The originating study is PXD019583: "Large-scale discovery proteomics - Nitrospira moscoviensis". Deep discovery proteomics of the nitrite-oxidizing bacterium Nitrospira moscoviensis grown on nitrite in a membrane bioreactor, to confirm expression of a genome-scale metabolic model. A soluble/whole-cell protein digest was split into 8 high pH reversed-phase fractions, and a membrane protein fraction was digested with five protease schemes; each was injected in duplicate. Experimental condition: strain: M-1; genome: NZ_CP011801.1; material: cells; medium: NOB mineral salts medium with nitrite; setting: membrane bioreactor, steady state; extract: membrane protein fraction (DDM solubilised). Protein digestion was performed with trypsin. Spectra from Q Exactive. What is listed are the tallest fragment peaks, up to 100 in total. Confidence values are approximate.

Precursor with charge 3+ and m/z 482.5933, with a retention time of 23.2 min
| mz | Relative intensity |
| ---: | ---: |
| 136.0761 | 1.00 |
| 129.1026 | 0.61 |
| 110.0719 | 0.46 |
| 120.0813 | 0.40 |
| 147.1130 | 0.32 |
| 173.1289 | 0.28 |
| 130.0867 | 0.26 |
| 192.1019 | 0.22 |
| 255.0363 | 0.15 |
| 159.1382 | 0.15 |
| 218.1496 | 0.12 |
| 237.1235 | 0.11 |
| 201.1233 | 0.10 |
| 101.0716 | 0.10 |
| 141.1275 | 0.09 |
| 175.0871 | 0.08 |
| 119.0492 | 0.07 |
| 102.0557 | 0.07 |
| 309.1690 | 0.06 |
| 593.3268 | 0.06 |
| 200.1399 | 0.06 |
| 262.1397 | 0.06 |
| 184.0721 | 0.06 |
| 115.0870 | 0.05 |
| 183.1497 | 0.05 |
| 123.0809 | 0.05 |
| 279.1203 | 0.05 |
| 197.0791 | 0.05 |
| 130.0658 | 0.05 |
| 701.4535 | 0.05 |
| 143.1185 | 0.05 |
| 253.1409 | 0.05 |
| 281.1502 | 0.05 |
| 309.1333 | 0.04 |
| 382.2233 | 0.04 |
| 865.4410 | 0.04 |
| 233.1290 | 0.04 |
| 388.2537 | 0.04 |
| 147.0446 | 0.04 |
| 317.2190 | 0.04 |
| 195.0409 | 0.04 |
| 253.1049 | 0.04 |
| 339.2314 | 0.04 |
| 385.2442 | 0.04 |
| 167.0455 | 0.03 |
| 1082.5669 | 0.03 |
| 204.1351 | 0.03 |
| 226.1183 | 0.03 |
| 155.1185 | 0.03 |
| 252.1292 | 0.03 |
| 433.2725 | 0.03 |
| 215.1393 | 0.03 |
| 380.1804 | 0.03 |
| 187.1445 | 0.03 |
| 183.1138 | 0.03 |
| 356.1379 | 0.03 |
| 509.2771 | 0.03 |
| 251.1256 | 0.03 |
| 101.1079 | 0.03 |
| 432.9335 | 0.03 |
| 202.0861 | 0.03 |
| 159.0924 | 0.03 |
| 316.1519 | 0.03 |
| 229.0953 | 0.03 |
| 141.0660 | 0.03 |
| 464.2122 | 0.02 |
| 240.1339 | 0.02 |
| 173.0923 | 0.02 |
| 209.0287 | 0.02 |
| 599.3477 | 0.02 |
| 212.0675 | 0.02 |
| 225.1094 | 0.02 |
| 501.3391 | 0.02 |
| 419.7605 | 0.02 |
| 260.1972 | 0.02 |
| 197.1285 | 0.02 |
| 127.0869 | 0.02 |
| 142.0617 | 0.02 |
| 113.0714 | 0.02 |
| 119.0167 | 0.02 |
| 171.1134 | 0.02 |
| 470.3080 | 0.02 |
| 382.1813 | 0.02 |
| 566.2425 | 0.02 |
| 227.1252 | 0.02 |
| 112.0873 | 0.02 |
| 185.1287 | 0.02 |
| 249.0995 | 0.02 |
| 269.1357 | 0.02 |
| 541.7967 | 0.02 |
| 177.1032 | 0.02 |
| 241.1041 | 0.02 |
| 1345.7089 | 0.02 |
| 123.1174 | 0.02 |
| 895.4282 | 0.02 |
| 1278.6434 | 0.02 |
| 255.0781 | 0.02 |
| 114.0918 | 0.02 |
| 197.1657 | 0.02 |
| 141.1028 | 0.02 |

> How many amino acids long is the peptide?
It contains 13 residues.

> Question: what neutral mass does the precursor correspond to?
By the relation M = (m/z − 1.00728) × 3, M is 1444.758 Da.

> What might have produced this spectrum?
YTVDEHSLLAVAK
How sure: 99%

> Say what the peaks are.
147.1130	y1+
218.1496	y2+
317.2190	y3+
388.2537	y4+
501.3391	y5+
701.4535	y7+
419.7605	y8++
541.7967	y10++
129.1026	y1-H2O+
130.0867	y1-NH3+
200.1399	y2-H2O+
201.1233	y2-NH3+
464.2122	b8-H2O++
237.1235	a2+
316.1519	TVD internal
385.2442	SLLA internal
101.1079	K immonium
102.0557	E immonium
110.0719	H immonium
136.0761	Y immonium

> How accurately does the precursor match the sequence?
The mass error is +1.3 ppm, as the calculated m/z is 482.5927.

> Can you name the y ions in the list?
y1, y2, y3, y4, y5, y7, y8 and y10.

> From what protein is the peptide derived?
Bifunctional uridylyltransferase/uridylyl-removing enzyme (glnD, A0A0K2GAR8), residues 458 to 470.

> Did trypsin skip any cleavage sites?
Count: 0.